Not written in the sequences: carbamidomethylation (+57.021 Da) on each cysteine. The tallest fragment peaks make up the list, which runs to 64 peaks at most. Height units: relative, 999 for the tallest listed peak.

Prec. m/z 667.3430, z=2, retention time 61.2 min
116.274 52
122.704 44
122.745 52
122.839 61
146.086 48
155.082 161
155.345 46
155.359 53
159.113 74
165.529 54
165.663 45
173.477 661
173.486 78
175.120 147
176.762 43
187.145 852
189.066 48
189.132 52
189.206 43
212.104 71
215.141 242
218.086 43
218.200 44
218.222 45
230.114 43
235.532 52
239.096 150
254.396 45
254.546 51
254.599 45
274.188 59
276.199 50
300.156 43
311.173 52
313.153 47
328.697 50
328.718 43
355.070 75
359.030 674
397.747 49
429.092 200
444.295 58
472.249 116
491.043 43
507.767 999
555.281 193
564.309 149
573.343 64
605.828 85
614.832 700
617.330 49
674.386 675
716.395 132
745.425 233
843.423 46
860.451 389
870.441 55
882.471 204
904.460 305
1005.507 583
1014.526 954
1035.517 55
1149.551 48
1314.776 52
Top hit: AASVTGMDLEALR 0.90
Elemental formula: C55H96N16O20S; Monoisotopic mass: 1332.6708 Da; Error: +0.5 ppm; Share of listed intensity explained: 12%; Bond coverage: 5 of 12; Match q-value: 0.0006; Protein match: histidine kinase (DVU_2546, Q728Q7); Protein positions: 292-304; Species: Nitratidesulfovibrio vulgaris; Neutral mass: 1332.671 Da; Residues the ladder does not order: A1-S3, G6-M7, D8-L12
Fragment assignments: 1005.507 = y9; 904.460 = y8; 175.120 = y1; 716.395 = y6; 212.104 = b3-H2O; 311.173 = b4-H2O; 230.114 = b3

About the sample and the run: The material is from Nitratidesulfovibrio vulgaris str. Hildenborough. Digestion enzyme: trypsin. Spectra were recorded on Orbitrap Fusion using HCD fragmentation.